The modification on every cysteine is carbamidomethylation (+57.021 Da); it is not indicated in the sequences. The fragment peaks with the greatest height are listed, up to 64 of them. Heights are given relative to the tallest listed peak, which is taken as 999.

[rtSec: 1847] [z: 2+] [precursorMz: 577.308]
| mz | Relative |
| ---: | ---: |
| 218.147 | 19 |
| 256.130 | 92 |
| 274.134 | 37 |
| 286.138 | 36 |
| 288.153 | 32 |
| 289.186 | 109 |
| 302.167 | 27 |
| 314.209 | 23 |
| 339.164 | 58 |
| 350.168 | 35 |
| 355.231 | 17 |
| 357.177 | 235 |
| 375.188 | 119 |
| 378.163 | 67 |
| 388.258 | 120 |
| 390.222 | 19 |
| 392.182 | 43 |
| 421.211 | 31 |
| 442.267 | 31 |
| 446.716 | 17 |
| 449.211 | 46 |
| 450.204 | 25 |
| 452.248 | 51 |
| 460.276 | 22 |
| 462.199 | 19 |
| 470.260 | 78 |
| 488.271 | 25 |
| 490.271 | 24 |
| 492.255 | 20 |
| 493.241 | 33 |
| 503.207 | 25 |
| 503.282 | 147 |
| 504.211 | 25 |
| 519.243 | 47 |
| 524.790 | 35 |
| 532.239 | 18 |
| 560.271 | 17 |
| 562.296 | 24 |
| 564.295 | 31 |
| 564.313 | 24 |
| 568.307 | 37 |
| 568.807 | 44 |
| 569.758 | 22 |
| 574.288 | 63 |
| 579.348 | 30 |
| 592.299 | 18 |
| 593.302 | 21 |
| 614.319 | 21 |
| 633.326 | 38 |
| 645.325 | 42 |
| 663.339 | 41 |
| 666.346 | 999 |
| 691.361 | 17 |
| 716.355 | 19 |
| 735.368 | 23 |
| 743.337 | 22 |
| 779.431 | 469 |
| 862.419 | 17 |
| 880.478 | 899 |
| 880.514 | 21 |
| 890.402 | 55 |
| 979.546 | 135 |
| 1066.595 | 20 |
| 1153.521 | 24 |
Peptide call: SSVTIYDVAAK (99%)
Monoisotopic mass: 1152.6027 Da
Share of listed intensity explained: 76%
Species: Caulobacter vibrioides
Precursor neutral mass: 1152.601 Da
Residues whose order the peaks leave open: A10-K11
Peak annotations:
y2: 218.147
b3-H2O: 256.130
internal DVA: 286.138
internal SVT: 288.153
y3: 289.186
internal VTI: 314.209
b4-H2O: 357.177
b4: 375.188
y4: 388.258
y7^2: 390.222
internal IYD: 392.182
a5: 460.276
b5-H2O: 470.260
b5: 488.271
y9^2: 490.271
y5: 503.282
y10-H2O^2: 524.790
precursor-H2O^2: 568.307
precursor-H2O^2 isotope: 568.807
b6-H2O: 633.326
y6: 666.346
y7: 779.431
y8: 880.478
y9: 979.546

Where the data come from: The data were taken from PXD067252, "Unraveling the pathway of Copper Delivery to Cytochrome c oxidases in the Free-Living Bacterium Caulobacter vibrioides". organism=Caulobacter vibrioides NA1000. The study examines how Caulobacter vibrioides delivers copper to its aa3-type and cbb3-type cytochrome c oxidases, including the roles of the FixI ATPase, the PccA chaperone, CtaG and the outer membrane receptor TccA. Label-free proteomics compared whole-cell proteomes of wild type and Cu-trafficking or oxidase mutants, and of cells grown aerobically or microaerobically in PYE medium. Conditions of this sample: strain: NA1000; material: whole cells. The digesting enzyme was trypsin. Acquired on timsTOF Pro.